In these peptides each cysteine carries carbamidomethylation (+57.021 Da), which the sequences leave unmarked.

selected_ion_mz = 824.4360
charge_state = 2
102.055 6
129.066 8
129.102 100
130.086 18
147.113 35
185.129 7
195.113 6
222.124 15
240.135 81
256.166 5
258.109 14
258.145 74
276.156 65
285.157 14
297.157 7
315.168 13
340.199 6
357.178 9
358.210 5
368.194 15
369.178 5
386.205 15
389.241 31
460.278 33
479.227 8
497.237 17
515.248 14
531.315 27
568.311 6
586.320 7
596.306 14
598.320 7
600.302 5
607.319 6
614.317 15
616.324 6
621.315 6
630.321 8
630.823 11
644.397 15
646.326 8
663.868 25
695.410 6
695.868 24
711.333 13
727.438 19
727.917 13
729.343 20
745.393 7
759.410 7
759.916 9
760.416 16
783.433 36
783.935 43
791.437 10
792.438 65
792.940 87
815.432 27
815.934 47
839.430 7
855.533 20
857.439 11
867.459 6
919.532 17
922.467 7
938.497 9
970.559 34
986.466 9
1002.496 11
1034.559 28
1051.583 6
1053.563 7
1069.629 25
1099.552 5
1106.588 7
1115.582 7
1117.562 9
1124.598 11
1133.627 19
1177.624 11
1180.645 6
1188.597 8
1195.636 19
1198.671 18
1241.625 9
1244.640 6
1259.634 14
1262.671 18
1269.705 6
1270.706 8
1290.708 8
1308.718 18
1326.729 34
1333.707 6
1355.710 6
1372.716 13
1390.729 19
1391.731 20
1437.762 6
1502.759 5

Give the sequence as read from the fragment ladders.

The precursor sits at m/z 824.4360 with charge 2+, so the neutral mass is 1646.857 Da.

For the y series, read from the C-terminus and start from water plus a proton (19.018):
y1 147.113: +128.095 = K
y2 276.156: +129.043 = E
y3 389.241: +113.085 = L/I
y4 460.278: +71.037 = A
y5 531.315: +71.037 = A
y6 644.397: +113.082 = L/I
y7 791.437: +147.040 = M(+15.99)
y8 919.532: +128.095 = K
y9 1034.559: +115.027 = D
y10 1133.627: +99.068 = V
y11 1262.671: +129.044 = E
y12 1333.707: +71.036 = A
y13 1390.729: +57.022 = G
The whole peptide (MH+) lies 257.14 above the last y ion, matching possibly A + W, or E + K, or R + T

b series, N-terminal residue first, counted from a proton (1.007):
b2 258.145: +257.138 = possibly E + K, or R + T
b3 315.168: +57.023 = G
b4 386.205: +71.037 = A
b5 515.248: +129.043 = E
b6 614.317: +99.069 = V
b7 729.343: +115.026 = D
b8 857.439: +128.096 = K
b10 1117.562: +260.123 = possibly L/I + M(+15.99), or P + Y
b11 1188.597: +71.035 = A
b12 1259.634: +71.037 = A
b13 1372.716: +113.082 = L/I
From the final b ion to the full peptide (MH+, water subtracted): 257.14 = possibly E + K, or R + T

The steps fix <gap 257.138>GAEVDKM(+15.99)LAALEK, where a mass stands for residues that they leave open. Any L could be I.

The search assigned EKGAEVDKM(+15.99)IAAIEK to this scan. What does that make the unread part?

- EK: calculated 257.138, observed 257.138
The peptide's calculated mass is 1646.855 Da.

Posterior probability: 0.99
Marked peaks: 129.102 [y1-H2O] | 792.940 [prec-CH4SO++ 13C] | 240.135 [b2-H2O] | 258.145 [b2] | 276.156 [y2] | 792.438 [prec-CH4SO++] | 815.934 [prec-H2O++ 13C] | 147.113 [y1] | 1326.729 [y13-CH4SO] | 970.559 [y9-CH4SO] | 460.278 [y4] | 389.241 [y3] | 1034.559 [y9] | 531.315 [y5] | 815.432 [prec-H2O++] | 663.868 [y13-CH4SO++] | 1069.629 [y10-CH4SO] | 695.868 [y13++] | 855.533 [y8-CH4SO] | 729.343 [b7] | 1391.731 [y13 13C] | 1133.627 [y10] | 1390.729 [y13] | 1195.636 [b12-CH4SO] | 727.438 [y7-CH4SO] | 1308.718 [b13-CH4SO] | 1262.671 [y11] | 130.086 [y1-NH3] | 1198.671 [y11-CH4SO] | 919.532 [y8] | 497.237 [b5-H2O] | 760.416 [y14++ 13C] | 644.397 [y6] | 614.317 [b6] | 386.205 [b4] | 368.194 [b4-H2O] | 596.306 [b6-H2O] | 1259.634 [b12] | 258.109 [internal GAE] | 515.248 [b5] | 727.917 [y14-CH4SO++] | 711.333 [b7-H2O] | 1372.716 [b13] | 315.168 [b3] | 857.439 [b8] | 1124.598 [b11-CH4SO] | 630.823 [b12++ 13C] | 791.437 [y7] | 986.466 [b9-H2O] | 1241.625 [b12-H2O] | 357.178 [internal GAEV] | 759.916 [y14++] | 1117.562 [b10] | 1188.597 [b11] | 129.066 [internal GA] | 1270.706 [y12-CH4SO 13C] | 630.321 [b12++] | 1053.563 [b10-CH4SO] | 839.430 [b8-H2O] | 297.157 [b3-H2O] | 586.320 [a6] | 185.129 [internal IA] | 1269.705 [y12-CH4SO] | 1437.762 [b14-CH4SO] | 102.055 [a1] | 1333.707 [y12] | 621.315 [b12-H2O++] | 1099.552 [b10-H2O] | 358.210 [a4] | 256.166 [internal IAA] | 369.178 [b4-NH3]